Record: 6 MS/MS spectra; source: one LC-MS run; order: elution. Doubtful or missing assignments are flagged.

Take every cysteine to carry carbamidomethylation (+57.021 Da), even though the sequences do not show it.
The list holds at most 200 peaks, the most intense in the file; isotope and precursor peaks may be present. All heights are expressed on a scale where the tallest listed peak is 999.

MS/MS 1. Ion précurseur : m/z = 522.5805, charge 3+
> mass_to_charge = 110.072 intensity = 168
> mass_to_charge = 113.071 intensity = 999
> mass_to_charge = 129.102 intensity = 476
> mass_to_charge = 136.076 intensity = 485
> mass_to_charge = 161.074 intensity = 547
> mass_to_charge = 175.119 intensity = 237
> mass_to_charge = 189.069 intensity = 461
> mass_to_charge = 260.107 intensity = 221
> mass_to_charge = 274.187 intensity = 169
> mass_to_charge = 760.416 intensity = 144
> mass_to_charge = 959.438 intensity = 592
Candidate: GMAAIYPDEEKGER, probability 90%
Formula: C66H104N18O24S
Intensity explained: 57%
Neutral mass: 1564.720 Da
Ions assigned:
136.076 imm. Y
161.074 a2+
175.119 y1+
189.069 b2+
260.107 b3+
959.438 y8+

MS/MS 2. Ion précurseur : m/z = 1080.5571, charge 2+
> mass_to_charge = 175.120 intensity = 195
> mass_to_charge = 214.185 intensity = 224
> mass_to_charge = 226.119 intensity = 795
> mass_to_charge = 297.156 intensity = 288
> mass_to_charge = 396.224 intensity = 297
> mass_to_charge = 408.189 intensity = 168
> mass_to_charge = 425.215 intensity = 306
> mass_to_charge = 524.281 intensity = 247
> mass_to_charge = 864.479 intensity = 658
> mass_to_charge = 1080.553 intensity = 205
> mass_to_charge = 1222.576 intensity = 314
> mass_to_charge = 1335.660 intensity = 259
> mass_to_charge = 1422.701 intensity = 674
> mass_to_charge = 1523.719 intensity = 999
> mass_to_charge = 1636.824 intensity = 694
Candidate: GAPQAVLTSIDNEPEHLAAAR, probability 90%
Formula: C92H150N28O32
Intensity explained: 96%
Neutral mass: 2159.100 Da
Ions assigned:
175.120 y1+
226.119 b3+
297.156 internal-APQ
396.224 internal-PQAV
408.189 b5-NH3+
425.215 b5+
524.281 b6+
864.479 y8+
1080.553 prec++
1222.576 y11+
1335.660 y12+
1422.701 y13+
1523.719 y14+
1636.824 y15+

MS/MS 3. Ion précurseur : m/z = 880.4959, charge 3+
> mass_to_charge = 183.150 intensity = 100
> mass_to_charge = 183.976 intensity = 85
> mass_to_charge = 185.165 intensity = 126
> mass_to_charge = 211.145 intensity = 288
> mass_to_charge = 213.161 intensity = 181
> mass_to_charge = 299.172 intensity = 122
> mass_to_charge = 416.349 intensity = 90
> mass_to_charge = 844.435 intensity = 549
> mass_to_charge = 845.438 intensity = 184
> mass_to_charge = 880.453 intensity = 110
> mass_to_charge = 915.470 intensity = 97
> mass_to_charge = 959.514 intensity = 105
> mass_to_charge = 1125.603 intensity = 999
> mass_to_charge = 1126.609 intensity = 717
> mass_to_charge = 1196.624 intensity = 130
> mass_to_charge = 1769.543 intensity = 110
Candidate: IVLDHLGKPAVGTAAAPLAPSAEWVR, probability 60%; another sequence or form, probability 40%
Neutral mass: 2638.466 Da
Ions assigned:
183.150 internal-PL-CO
185.165 a2+
211.145 internal-PL
213.161 b2+
844.435 y7+
845.438 y7+ 13C
915.470 y8+
1125.603 y10+
1126.609 y10+ 13C
1196.624 y11+

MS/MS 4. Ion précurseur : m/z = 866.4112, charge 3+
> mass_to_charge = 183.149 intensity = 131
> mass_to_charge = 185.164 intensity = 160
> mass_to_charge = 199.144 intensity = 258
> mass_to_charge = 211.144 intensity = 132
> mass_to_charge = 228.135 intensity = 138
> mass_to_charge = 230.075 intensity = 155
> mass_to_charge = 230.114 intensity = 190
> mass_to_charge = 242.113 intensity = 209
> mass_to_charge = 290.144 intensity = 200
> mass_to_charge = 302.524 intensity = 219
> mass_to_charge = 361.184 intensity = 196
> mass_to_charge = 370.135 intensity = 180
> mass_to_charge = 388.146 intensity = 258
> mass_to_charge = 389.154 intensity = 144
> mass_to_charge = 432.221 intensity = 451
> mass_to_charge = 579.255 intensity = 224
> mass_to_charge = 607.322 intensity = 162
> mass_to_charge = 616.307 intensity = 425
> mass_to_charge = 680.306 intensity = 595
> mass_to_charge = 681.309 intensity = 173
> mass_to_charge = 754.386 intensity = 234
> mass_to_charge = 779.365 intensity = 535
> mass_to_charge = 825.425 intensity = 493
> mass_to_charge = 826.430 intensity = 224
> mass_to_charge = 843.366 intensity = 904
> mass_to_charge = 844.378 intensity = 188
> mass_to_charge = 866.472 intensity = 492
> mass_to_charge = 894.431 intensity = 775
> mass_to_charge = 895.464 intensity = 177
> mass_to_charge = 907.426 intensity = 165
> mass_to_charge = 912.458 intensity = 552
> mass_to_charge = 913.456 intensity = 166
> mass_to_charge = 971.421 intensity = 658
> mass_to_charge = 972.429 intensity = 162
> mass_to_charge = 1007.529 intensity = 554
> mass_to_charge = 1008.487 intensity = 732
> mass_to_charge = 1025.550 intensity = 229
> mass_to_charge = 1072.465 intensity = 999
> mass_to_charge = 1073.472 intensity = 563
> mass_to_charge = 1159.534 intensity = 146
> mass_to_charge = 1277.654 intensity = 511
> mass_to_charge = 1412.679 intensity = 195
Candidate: VLAHADFASIGTNDLTQYTM[+15.9949]AADR, probability 99%
Formula: C111H173N31O39S
Intensity explained: 74%
Neutral mass: 2596.212 Da
Ions assigned:
185.164 a2+
230.075 internal-ND
230.114 internal-TQ
290.144 y2+
361.184 y3+
388.146 internal-GTND
432.221 y4+
579.255 y5+
607.322 b6+
616.307 y6-CH4SO+
680.306 y6+
681.309 y6+ 13C
754.386 b7+
779.365 y7-CH4SO+
825.425 b8+
826.430 b8+ 13C
843.366 y7+
894.431 b9-H2O+
907.426 y8-CH4SO+
912.458 b9+
913.456 b9+ 13C
971.421 y8+
972.429 y8+ 13C
1007.529 b10-H2O+
1025.550 b10+
1072.465 y9+
1073.472 y9+ 13C
1412.679 b14+

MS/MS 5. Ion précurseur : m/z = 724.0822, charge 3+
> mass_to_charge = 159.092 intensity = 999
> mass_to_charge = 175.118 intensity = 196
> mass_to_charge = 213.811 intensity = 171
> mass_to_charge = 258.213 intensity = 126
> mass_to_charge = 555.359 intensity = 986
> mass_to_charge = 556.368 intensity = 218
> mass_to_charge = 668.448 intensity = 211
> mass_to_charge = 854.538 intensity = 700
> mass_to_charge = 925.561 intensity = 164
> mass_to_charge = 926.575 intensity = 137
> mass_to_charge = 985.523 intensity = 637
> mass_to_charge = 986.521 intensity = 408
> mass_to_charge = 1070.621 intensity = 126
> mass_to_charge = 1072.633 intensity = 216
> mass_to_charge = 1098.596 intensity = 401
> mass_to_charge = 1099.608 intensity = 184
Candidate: AGYIRPQAAGIFAWLPLGLR, probability 90%
Formula: C104H160N28O23
Intensity explained: 87%
Neutral mass: 2169.225 Da
Ions assigned:
159.092 imm. W
175.118 y1+
555.359 y5+
668.448 y6+
854.538 y7+
925.561 y8+
985.523 b10+
986.521 b10+ 13C
1072.633 y9+
1098.596 b11+
1099.608 b11+ 13C

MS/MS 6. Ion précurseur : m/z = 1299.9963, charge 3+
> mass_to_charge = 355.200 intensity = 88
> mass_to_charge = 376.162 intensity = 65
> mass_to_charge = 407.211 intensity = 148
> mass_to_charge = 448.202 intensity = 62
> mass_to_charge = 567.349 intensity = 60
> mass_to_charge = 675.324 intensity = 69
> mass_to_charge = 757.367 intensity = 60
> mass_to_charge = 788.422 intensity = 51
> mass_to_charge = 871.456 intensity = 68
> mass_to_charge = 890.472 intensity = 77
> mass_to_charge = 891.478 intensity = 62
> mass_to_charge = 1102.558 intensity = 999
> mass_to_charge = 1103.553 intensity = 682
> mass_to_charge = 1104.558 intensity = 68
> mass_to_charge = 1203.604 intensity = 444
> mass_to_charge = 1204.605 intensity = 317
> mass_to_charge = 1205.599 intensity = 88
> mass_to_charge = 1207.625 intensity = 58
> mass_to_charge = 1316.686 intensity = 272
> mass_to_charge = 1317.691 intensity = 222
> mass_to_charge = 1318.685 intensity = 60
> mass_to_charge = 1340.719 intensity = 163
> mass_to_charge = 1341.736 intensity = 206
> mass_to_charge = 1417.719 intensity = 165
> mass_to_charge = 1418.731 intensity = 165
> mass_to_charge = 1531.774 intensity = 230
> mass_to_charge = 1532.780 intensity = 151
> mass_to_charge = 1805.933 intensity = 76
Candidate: LVNNFWLPEKVPLSNDVQSWNTLTPDEQLLTMR, probability 90%
Formula: C176H273N45O53S
Intensity explained: 87%
Neutral mass: 3896.967 Da
Ions assigned:
355.200 internal-PEK
376.162 internal-NNF
407.211 y3+
757.367 b6-NH3+
890.472 y7+
891.478 y7+ 13C
1102.558 y9+
1103.553 y9+ 13C
1104.558 y9+ 13C2
1203.604 y10+
1204.605 y10+ 13C
1205.599 y10+ 13C2
1316.686 y11+
1317.691 y11+ 13C
1318.685 y11+ 13C2
1340.719 b11+
1417.719 y12+
1418.731 y12+ 13C
1531.774 y13+
1532.780 y13+ 13C

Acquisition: The sample analysed here came from Microbacterium sp. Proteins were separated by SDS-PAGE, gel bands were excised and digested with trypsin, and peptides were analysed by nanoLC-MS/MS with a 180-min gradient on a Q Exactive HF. Sample details: strain: HG3. Digestion was done with trypsin. The instrument used was Q Exactive HF.